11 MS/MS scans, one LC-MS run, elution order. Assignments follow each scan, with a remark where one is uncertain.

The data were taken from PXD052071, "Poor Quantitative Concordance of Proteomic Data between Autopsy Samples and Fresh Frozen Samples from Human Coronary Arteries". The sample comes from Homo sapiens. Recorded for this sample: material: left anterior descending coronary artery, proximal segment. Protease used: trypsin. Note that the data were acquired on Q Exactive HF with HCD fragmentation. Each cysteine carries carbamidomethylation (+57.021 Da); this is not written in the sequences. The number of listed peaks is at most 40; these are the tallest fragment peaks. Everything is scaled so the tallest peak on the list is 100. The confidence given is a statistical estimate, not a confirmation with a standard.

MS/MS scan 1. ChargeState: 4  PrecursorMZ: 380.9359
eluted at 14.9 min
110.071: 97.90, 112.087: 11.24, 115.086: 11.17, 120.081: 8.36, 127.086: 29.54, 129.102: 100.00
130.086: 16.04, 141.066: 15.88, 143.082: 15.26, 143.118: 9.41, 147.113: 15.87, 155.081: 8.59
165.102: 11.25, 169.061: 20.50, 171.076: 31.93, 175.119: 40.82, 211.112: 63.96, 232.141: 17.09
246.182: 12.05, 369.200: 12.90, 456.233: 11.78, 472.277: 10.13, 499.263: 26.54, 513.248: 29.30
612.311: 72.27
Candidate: EGPP(+15.99)GLRGDP(+15.99)GSHGR
Certainty: 35%
Interpreted peaks:
m/z 175.12: y1
m/z 232.14: y2
m/z 369.20: y3
m/z 456.23: y4
m/z 513.25: y5
m/z 169.06: b2-H2O
m/z 612.31: int P(+15.99)GLRGD
m/z 110.07: immonium H
m/z 112.09: immonium R-NH3

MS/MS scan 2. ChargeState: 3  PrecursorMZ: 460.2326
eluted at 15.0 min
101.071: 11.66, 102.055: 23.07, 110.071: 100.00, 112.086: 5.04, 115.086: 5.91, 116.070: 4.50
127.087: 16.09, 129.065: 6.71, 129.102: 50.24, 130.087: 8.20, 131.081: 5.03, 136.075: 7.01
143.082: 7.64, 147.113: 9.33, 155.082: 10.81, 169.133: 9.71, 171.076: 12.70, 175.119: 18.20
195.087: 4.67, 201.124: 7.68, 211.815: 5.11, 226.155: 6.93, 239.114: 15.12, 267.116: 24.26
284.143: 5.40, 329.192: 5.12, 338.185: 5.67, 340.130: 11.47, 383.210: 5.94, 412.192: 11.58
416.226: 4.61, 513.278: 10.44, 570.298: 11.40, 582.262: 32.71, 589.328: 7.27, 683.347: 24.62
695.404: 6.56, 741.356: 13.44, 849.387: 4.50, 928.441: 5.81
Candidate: GPAGERGAP(+15.99)GP(+15.99)AGPR
Certainty: 20%
Other contenders: GPAGERGAP(+15.99)GPAGP(+15.99)R (15%)
Positional isomers that this scan does not fully resolve.
Interpreted peaks for the leading candidate:
m/z 175.12: y1
m/z 329.19: y3
m/z 513.28: y5
m/z 570.30: y6
m/z 683.35: y7
m/z 155.08: b2
m/z 849.39: b10-NH3
m/z 127.09: a2
m/z 102.06: immonium E
m/z 112.09: immonium R-NH3

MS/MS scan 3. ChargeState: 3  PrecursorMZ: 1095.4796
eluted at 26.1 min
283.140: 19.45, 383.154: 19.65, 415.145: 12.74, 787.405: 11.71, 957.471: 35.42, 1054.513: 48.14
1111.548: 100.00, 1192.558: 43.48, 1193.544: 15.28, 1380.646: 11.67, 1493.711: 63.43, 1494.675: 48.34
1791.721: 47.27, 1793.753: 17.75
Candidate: GPAGPP(+15.99)GGP(+15.99)GDKGDP(+15.99)GEDGQP(+15.99)GPDGPP(+15.99)GPAGTTGQR
Certainty: 30%
Interpreted peaks:
m/z 787.41: y8
m/z 957.47: y10
m/z 1054.51: y11
m/z 1111.55: y12
m/z 1380.65: y15
m/z 1493.71: y16
m/z 283.14: b4
m/z 1791.72: b20
m/z 383.15: int P(+15.99)GPD
m/z 415.15: int DP(+15.99)GE

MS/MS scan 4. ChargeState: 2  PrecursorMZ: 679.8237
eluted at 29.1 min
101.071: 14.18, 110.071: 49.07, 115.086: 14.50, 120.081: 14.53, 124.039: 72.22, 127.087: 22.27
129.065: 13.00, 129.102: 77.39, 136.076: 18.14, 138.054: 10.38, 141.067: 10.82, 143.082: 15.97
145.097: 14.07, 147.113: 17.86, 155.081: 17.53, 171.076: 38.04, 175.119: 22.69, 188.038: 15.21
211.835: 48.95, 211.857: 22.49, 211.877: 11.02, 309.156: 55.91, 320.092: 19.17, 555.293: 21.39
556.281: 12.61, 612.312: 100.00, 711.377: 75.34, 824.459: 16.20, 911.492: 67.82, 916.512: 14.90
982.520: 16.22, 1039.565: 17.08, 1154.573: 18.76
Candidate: GM(+15.99)DGASIVGP(+15.99)P(+15.99)GPR
Certainty: 35%
Other contenders: GM(+15.99)DGASIVGPP(+15.99)GP(+15.99)R (35%)
Positional isomers that this scan does not fully resolve.
Interpreted peaks for the leading candidate:
m/z 175.12: y1
m/z 555.29: y5
m/z 612.31: y6
m/z 711.38: y7
m/z 824.46: y8
m/z 911.49: y9
m/z 982.52: y10
m/z 1039.57: y11
m/z 1154.57: y12
m/z 320.09: b3
m/z 141.07: b2-CH4SO

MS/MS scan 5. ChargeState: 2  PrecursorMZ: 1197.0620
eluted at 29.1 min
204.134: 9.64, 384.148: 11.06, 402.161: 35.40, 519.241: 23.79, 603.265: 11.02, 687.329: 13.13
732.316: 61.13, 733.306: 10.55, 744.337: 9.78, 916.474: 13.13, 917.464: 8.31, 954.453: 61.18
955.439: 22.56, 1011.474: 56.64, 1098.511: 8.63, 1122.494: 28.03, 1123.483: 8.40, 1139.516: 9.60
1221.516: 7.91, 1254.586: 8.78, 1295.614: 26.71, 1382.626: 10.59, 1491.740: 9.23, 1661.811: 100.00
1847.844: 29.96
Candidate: no peptide assigned

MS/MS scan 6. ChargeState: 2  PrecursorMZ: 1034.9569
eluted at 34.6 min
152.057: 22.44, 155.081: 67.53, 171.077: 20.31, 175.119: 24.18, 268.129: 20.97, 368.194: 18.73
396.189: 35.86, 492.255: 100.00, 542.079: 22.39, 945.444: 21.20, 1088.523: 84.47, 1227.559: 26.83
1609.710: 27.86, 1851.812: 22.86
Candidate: GPP(+15.99)GAP(+15.99)GEM(+15.99)GPQGPP(+15.99)GEP(+15.99)GFR
Certainty: 30%
Interpreted peaks:
m/z 175.12: y1
m/z 492.26: y4
m/z 945.44: y9
m/z 155.08: b2
m/z 268.13: b3
m/z 396.19: b5
m/z 368.19: a5
m/z 171.08: int P(+15.99)G

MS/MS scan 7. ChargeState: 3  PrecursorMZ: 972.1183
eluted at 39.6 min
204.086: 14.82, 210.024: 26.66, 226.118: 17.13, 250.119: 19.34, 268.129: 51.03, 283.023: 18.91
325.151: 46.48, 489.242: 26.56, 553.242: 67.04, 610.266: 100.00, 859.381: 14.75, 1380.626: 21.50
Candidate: GPP(+15.99)GPMGPP(+15.99)GLAGPPGESGREGAP(+15.99)GAEGSP(+15.99)GR
Certainty: 20%
Other contenders: GPP(+15.99)GPMGPPGLAGPP(+15.99)GESGREGAP(+15.99)GAEGSP(+15.99)GR (15%)
Positional isomers that this scan does not fully resolve.
Interpreted peaks for the leading candidate:
m/z 489.24: y5
m/z 859.38: y9
m/z 1380.63: y30^2+
m/z 268.13: b3
m/z 325.15: b4
m/z 553.24: b6
m/z 610.27: b7
m/z 250.12: b3-H2O
m/z 226.12: int AGP

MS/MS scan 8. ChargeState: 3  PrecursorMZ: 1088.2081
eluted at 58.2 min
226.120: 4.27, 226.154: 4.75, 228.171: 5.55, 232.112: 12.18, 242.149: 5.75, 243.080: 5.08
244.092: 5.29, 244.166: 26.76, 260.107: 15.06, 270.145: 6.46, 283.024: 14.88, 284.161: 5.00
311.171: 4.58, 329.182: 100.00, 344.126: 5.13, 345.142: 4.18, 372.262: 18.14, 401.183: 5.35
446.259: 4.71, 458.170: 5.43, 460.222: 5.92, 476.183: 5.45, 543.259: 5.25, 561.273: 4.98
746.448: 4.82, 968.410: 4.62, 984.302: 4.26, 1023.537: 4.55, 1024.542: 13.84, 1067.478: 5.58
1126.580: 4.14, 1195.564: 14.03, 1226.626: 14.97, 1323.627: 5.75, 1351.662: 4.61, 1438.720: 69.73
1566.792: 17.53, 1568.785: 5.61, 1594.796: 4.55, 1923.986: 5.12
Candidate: SIQMTNQTFSTVENLKPN(+0.98)TSYEFQVKPK selected as M+2
Certainty: 85%
Protein's organism: Homo sapiens
Interpreted peaks:
m/z 244.17: y2
m/z 372.26: y3
m/z 746.45: y6
m/z 1226.63: y10
m/z 1438.72: y12
m/z 1566.79: y13
m/z 329.18: b3
m/z 460.22: b4
m/z 561.27: b5
m/z 226.15: y2-H2O
m/z 311.17: b3-H2O
m/z 543.26: b5-H2O
m/z 228.17: int VK
m/z 232.11: int QM-CO
m/z 242.15: int IQ
m/z 244.09: int EN
m/z 260.11: int QM

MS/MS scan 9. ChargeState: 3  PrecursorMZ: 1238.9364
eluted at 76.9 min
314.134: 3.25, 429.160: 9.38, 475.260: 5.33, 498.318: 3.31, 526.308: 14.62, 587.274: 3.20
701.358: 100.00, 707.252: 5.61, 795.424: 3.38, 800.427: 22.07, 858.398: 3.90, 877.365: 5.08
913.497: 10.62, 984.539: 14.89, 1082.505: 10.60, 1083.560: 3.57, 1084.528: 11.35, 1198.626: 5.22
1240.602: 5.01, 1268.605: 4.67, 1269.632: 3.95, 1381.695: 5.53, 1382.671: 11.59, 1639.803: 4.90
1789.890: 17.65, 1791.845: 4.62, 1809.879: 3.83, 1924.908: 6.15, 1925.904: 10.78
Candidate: RQQLPGN(+0.98)ATDWIWAGLDPDTDYDVALVPESNVR selected as M+2
Certainty: 90%
Protein's organism: Homo sapiens
Interpreted peaks:
m/z 475.26: y4
m/z 701.36: y6
m/z 800.43: y7
m/z 913.50: y8
m/z 984.54: y9
m/z 1198.63: y11
m/z 1789.89: y16
m/z 526.31: b4
m/z 795.42: b7
m/z 1082.51: b10
m/z 1268.61: b11
m/z 1381.70: b12
m/z 587.27: y5-NH3
m/z 498.32: a4
m/z 1240.60: a11
m/z 314.13: int PDT
m/z 429.16: int DPDT
m/z 707.25: int PDTDYD

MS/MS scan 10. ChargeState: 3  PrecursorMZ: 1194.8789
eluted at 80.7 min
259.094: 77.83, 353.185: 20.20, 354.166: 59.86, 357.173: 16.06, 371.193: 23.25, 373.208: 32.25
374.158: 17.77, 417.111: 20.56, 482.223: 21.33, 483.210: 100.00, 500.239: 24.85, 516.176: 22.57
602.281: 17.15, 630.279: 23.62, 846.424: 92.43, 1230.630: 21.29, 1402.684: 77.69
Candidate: QLEEFLNQSSPFYFWM(+15.99)N(+0.98)GDRIDSLLENDR selected as M+2
Certainty: 55%
Interpreted peaks:
m/z 846.42: y7
m/z 1230.63: y10
m/z 1402.68: y12
m/z 371.19: b3
m/z 500.24: b4
m/z 353.19: b3-H2O
m/z 354.17: b3-NH3
m/z 482.22: b4-H2O
m/z 483.21: b4-NH3
m/z 630.28: b5-NH3
m/z 357.17: int LEN

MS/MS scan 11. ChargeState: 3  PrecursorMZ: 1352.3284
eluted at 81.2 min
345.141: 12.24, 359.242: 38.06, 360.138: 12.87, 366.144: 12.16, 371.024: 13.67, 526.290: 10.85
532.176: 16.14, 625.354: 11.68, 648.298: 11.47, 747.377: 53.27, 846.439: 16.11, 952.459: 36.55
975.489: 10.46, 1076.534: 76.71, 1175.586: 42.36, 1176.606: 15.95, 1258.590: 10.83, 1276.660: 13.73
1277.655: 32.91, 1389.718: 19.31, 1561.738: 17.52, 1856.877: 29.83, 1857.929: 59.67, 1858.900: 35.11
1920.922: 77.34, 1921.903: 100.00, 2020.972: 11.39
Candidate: GVTQDFSTTP(+15.99)LSVEVLTEEVPDMGNLTVTEVSWDALR selected as M+3
Certainty: 60%
Other contenders: GVTQDFSTTPLSVEVLTEEVPDM(+15.99)GN(+0.98)LTVTEVSWDALR selected as M+2 (25%)
Protein's organism: Homo sapiens
Interpreted peaks for the leading candidate:
m/z 359.24: y3
m/z 747.38: y6
m/z 846.44: y7
m/z 975.49: y8
m/z 1076.53: y9
m/z 1175.59: y10
m/z 1276.66: y11
m/z 1389.72: y12
m/z 952.46: y17^2+
m/z 648.30: b6
m/z 1920.92: b18
m/z 345.14: int TQD
m/z 360.14: int TEE
m/z 1277.66: y11 isotope